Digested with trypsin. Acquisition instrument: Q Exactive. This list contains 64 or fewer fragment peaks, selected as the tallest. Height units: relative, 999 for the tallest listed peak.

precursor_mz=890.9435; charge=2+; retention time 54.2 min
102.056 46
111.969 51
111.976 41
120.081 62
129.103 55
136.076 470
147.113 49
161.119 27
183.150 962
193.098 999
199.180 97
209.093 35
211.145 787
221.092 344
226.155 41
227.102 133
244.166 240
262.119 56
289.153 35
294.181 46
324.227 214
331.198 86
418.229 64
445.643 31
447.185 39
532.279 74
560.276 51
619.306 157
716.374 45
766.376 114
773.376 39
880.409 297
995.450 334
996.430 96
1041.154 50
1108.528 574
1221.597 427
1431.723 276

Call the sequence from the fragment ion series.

The precursor appears at m/z 890.9435 with charge 2+; its neutral mass is 1779.872 Da.

Here is the y series, read from the C-terminus and starting from water plus a proton (19.018):
y1 147.113: +128.095 = K
y2 244.166: +97.053 = P
y3 331.198: +87.032 = S
y4 418.229: +87.031 = S
y5 532.279: +114.050 = N
y6 619.306: +87.027 = S
y7 766.376: +147.070 = F
y8 880.409: +114.033 = N
y9 995.450: +115.041 = D
y10 1108.528: +113.078 = L/I
y11 1221.597: +113.069 = L/I
y13 1431.723: +210.126 = a mass that would fit L/I + P
Subtract the last y ion from the whole peptide (MH+): 349.16 = a mass that would fit W + Y

Stepping through the b ions from the N-terminus, beginning from a proton (1.007):
b2 221.092: +220.085 = a mass that would fit G + Y
b4 447.185: +226.093 = a mass that would fit E + P
b5 560.276: +113.091 = L/I

Between the cleavages of b 221.092 and y 1431.723, by the precursor mass: 129.07 = E
Between the cleavages of b 447.185 and y 1431.723, by the precursor mass: 97.02 = P

The steps fix [gap 220.085]EPLLLDNFSNSSPK, where a mass stands for residues that they leave open. I and L are not distinguished.

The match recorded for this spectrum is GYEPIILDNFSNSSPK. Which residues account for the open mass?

220.085 Da is GY, whose residues add up to 220.085.
Calculated mass 1779.868 Da; observed 1779.872 Da.

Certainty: 99%
Peak assignments: 193.098 = a2, 183.150 = int(PI-CO), 211.145 = int(PI), 1108.528 = y10, 136.076 = immonium Y, 1221.597 = y11, 221.092 = b2, 995.450 = y9, 880.409 = y8, 1431.723 = y13, 244.166 = y2, 324.227 = int(PII), 619.306 = y6, 227.102 = int(EP), 766.376 = y7, 331.198 = y3, 532.279 = y5, 418.229 = y4, 120.081 = immonium F, 262.119 = int(NF), 129.103 = y1-H2O, 560.276 = b5, 147.113 = y1, 102.056 = immonium E, 716.374 = y13^2+, 226.155 = y2-H2O, 447.185 = b4, 209.093 = int(EP-H2O)